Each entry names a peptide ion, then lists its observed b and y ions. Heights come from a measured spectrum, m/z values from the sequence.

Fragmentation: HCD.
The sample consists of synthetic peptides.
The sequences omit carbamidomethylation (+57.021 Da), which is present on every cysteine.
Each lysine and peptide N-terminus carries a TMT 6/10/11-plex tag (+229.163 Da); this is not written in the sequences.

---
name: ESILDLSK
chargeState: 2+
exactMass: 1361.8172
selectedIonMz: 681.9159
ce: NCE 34
peak_mz: [1004.619, 987.556, 917.587, 900.524, 804.503, 787.440, 691.419, 672.413, 576.392, 559.329, 463.308, 446.245, 376.276, 359.213]
abundance: [0.33, 0.13, 0.12, 0.22, 0.44, 1.00, 0.35, 0.30, 0.84, 0.35, 0.28, 0.31, 0.28, 0.36]
assignment: ["y7", "b7", "y6", "b6", "y5", "b5", "y4", "b4", "y3", "b3", "y2", "b2", "y1", "b1"]

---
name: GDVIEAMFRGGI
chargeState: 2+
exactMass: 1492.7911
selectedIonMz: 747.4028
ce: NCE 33
peak_mz: [1207.614, 1092.587, 993.519, 945.491, 880.435, 814.451, 751.392, 743.414, 681.856, 680.355, 653.345, 624.834, 614.371, 549.314, 501.287, 402.219, 287.192, 246.145, 189.123, 132.102]
abundance: [0.05, 0.62, 0.28, 0.43, 0.26, 0.58, 0.59, 0.66, 0.14, 0.10, 0.06, 0.76, 0.30, 0.07, 0.35, 1.00, 0.11, 0.06, 0.03, 0.08]
assignment: ["y11", "y10", "y9", "b7", "y8", "b6", "y7", "b5", "b11++", "y6", "b10++", "b9++", "b4", "y5", "b3", "b2", "b1", "y3", "y2", "y1"]

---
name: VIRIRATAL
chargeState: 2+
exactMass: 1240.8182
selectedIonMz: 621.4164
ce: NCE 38
peak_mz: [913.594, 800.510, 711.508, 644.409, 598.424, 555.869, 531.325, 520.351, 469.827, 442.323, 434.308, 329.239, 203.139, 132.102]
abundance: [0.29, 0.15, 0.07, 0.35, 0.40, 1.00, 0.27, 0.37, 0.21, 0.29, 0.76, 0.64, 0.23, 0.14]
assignment: ["y8", "y7", "b4", "y6", "b3", "b8++", "y5", "b7++", "b6++", "b2", "b5++", "b1", "y2", "y1"]

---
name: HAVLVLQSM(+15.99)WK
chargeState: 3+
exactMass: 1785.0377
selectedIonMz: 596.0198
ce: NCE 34
peak_mz: [1037.565, 990.630, 924.481, 862.571, 796.422, 749.487, 710.415, 709.390, 650.419, 562.355, 539.335, 537.335, 519.286, 495.819, 438.266, 431.789, 398.715, 376.276, 375.247, 367.229, 355.199, 325.713, 269.171]
abundance: [0.06, 0.07, 0.10, 0.30, 0.43, 0.92, 0.04, 0.20, 1.00, 0.88, 0.11, 0.55, 0.04, 0.10, 0.15, 0.09, 0.04, 0.77, 0.40, 0.09, 0.05, 0.73, 0.17]
assignment: ["y6", "b7", "y5", "b6", "y4", "b5", "y10++", "y3", "b4", "y2", "b8++", "b3", "y6++", "b7++", "b2", "b6++", "y4++", "y1", "b5++", "b1", "y3++", "b4++", "b3++"]

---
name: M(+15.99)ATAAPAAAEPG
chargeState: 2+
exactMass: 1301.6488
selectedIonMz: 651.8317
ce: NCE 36
peak_mz: [1130.571, 1001.529, 930.492, 859.455, 691.365, 620.328, 549.290, 448.243, 377.206, 173.092]
abundance: [0.05, 0.03, 0.05, 0.08, 0.54, 0.15, 0.04, 0.02, 0.02, 1.00]
assignment: ["b10", "b9", "b8", "b7", "b5", "b4", "b3", "b2", "b1", "y2"]

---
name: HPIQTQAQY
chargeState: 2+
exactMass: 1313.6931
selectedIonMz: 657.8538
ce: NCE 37
peak_mz: [1005.568, 934.531, 806.472, 705.424, 577.366, 503.288, 467.769, 464.282, 403.740, 381.177, 367.229, 353.216, 310.140, 182.081]
abundance: [0.08, 0.14, 0.13, 0.31, 0.63, 0.09, 0.14, 0.11, 0.14, 0.01, 1.00, 0.41, 0.05, 0.08]
assignment: ["b7", "b6", "b5", "b4", "b3", "b7++", "b6++", "b2", "b5++", "y3", "b1", "b4++", "y2", "y1"]

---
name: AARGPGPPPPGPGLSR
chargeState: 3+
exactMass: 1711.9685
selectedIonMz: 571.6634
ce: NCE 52
peak_mz: [877.489, 780.436, 739.441, 683.383, 682.420, 592.841, 586.331, 564.330, 529.309, 528.346, 515.803, 467.277, 439.248, 432.257, 418.751, 390.722, 375.235, 372.244, 370.224, 341.714, 301.207, 293.187, 264.676, 262.151, 175.119]
abundance: [0.10, 0.16, 0.15, 0.29, 0.08, 0.05, 0.19, 0.04, 0.11, 0.09, 0.11, 0.30, 0.08, 0.05, 0.34, 0.02, 0.02, 0.39, 1.00, 0.04, 0.55, 0.09, 0.26, 0.10, 0.43]
assignment: ["y9", "y8", "b6", "y7", "b5", "b11++", "y6", "b10++", "y5", "b3", "b9++", "b8++", "y9++", "y4", "b7++", "y8++", "y3", "b2", "b6++", "b5++", "b1", "b4++", "b3++", "y2", "y1"]

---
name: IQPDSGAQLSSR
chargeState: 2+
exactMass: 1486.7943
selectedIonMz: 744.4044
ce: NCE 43
peak_mz: [1145.555, 1026.542, 1017.496, 920.443, 898.483, 827.446, 805.416, 770.425, 718.384, 683.393, 661.363, 590.326, 573.281, 471.313, 462.267, 349.183, 343.254, 262.151, 175.119]
abundance: [0.09, 0.13, 0.45, 0.09, 0.19, 0.26, 1.00, 0.06, 0.11, 0.24, 0.04, 0.07, 0.05, 0.71, 0.08, 0.11, 0.86, 0.08, 0.40]
assignment: ["y11", "b8", "y10", "y9", "b7", "b6", "y8", "b5", "y7", "b4", "y6", "y5", "y11++", "b2", "y4", "y3", "b1", "y2", "y1"]

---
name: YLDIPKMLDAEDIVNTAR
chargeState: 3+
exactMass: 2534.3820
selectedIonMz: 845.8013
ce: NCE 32
peak_mz: [988.506, 958.030, 932.002, 901.488, 774.449, 734.429, 716.936, 673.399, 621.345, 594.873, 393.234, 175.119]
abundance: [0.50, 0.50, 0.50, 0.38, 1.00, 0.12, 0.12, 0.38, 0.75, 0.12, 0.12, 0.25]
assignment: ["y9", "y15++", "b12++", "y14++", "b9++", "b4", "b8++", "y6", "b3", "b6++", "b1", "y1"]

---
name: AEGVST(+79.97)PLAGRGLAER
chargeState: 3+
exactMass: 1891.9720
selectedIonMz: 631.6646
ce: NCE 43
peak_mz: [1039.601, 829.464, 795.416, 758.427, 673.372, 586.340, 545.304, 520.304, 488.283, 487.271, 471.778, 430.250, 415.236, 379.717, 375.199, 351.206, 304.162, 301.207, 175.119]
abundance: [0.02, 0.06, 0.02, 0.02, 0.13, 0.52, 0.28, 0.66, 0.20, 0.80, 0.03, 0.33, 0.10, 0.05, 0.09, 0.02, 0.05, 0.29, 1.00]
assignment: ["y10", "y8", "b14++", "y7", "b5", "b4", "y5", "y10++", "y4", "b3", "y9++", "b2", "y8++", "y7++", "y3", "y6++", "y2", "b1", "y1"]

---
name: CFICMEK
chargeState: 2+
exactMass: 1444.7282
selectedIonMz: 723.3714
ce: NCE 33
peak_mz: [1070.467, 1056.542, 941.424, 909.474, 810.384, 796.389, 650.353, 636.359, 537.269, 505.318, 390.201, 376.276]
abundance: [0.26, 0.38, 0.12, 0.36, 0.34, 0.84, 0.55, 0.25, 0.61, 0.32, 0.80, 1.00]
assignment: ["b6", "y6", "b5", "y5", "b4", "y4", "b3", "y3", "b2", "y2", "b1", "y1"]

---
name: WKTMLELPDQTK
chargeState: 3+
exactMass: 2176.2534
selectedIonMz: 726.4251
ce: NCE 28
peak_mz: [1360.806, 1247.722, 1172.672, 1059.588, 930.546, 901.500, 881.513, 850.976, 817.462, 786.947, 729.433, 720.409, 680.907, 624.365, 605.382, 559.843, 503.301, 477.323, 465.777, 437.781, 416.250, 409.234, 387.257, 376.276]
abundance: [0.05, 0.03, 0.01, 0.03, 0.04, 0.02, 0.01, 0.03, 0.53, 0.17, 0.03, 0.24, 1.00, 0.53, 0.13, 0.10, 0.10, 0.07, 0.07, 0.02, 0.01, 0.28, 0.02, 0.06]
assignment: ["b7", "b6", "y8", "y7", "y6", "b11++", "y11++", "b10++", "y5", "b9++", "b8++", "y4", "b7++", "b6++", "y3", "b5++", "b4++", "y2", "y6++", "b3++", "b1", "y5++", "b2++", "y1"]

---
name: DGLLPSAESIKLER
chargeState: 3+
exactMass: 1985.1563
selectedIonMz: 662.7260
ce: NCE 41
peak_mz: [1471.868, 1358.784, 1261.731, 1212.667, 1174.699, 1103.662, 1099.583, 1012.551, 974.620, 906.530, 887.588, 883.509, 842.008, 821.490, 812.472, 792.980, 785.466, 774.503, 736.438, 679.896, 631.369, 628.387, 587.853, 552.335, 515.303, 487.813, 417.246, 402.219, 387.755, 345.197, 304.162, 175.119]
abundance: [0.07, 0.82, 0.14, 0.02, 0.10, 0.11, 0.04, 0.05, 0.15, 0.09, 0.04, 0.06, 0.03, 0.28, 0.08, 0.02, 0.07, 0.07, 0.13, 0.53, 0.03, 0.72, 0.04, 0.02, 0.60, 0.15, 0.05, 0.14, 0.02, 1.00, 0.03, 0.35]
assignment: ["y11", "y10", "y9", "b10", "y8", "y7", "b9", "b8", "y6", "b13++", "y5", "b7", "b12++", "y13++", "b6", "y12++", "b11++", "y4", "y11++", "y10++", "y9++", "b4", "y8++", "y7++", "b3", "y6++", "y3", "b2", "y4++", "b1", "y2", "y1"]

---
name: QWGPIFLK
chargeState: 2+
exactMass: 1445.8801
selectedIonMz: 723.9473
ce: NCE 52
peak_mz: [903.586, 846.565, 811.466, 749.512, 698.382, 636.428, 601.330, 544.308, 489.360, 376.276, 358.229]
abundance: [0.01, 0.02, 0.03, 0.01, 0.04, 0.10, 0.19, 0.12, 0.13, 0.34, 1.00]
assignment: ["y6", "y5", "b5", "y4", "b4", "y3", "b3", "b2", "y2", "y1", "b1"]